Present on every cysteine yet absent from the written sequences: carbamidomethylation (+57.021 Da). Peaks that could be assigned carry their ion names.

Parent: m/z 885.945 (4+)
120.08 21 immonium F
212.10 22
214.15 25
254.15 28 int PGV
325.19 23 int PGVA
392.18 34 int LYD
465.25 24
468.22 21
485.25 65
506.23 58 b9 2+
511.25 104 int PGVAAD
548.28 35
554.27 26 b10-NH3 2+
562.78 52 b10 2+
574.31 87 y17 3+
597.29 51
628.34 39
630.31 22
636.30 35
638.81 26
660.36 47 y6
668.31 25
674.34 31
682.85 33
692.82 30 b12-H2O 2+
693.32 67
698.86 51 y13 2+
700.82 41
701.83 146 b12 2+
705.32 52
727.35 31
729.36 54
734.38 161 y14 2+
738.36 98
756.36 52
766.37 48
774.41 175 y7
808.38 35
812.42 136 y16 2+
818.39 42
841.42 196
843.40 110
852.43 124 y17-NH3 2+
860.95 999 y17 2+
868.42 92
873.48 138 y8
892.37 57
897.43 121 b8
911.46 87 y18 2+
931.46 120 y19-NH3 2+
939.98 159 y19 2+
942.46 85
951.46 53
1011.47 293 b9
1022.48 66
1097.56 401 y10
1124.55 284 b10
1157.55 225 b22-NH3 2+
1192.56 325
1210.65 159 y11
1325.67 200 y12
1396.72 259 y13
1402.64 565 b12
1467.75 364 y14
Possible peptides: {"MNSQVSHLNLYDLFGTPGVAADISHVNTNAQVK": "99%"}
Cleavages seen: 16 of 32
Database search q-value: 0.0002
From protein: Malate dehydrogenase (PPAR00522_LOCUS17819, A0A6U0Y689)
Measured neutral mass: 3539.751 Da
Stretches of unproven order: M1-L8, Y11-D12, L13-F14, G18-V19, S24-H25, T28-K33

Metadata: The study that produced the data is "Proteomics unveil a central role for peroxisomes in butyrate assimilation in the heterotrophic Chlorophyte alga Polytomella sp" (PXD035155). In terms of species, the sample is from Polytomella sp. SAG 198.80. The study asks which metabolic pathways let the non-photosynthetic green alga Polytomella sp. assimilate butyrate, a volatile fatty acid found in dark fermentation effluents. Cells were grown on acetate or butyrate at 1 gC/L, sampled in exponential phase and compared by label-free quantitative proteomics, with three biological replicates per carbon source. Conditions of this sample: strain: SAG 198.80; material: cells; medium: HBP medium with butyrate (1 gC/L); time: exponential growth phase. Digestion was done with trypsin. Instrument = Q Exactive HF.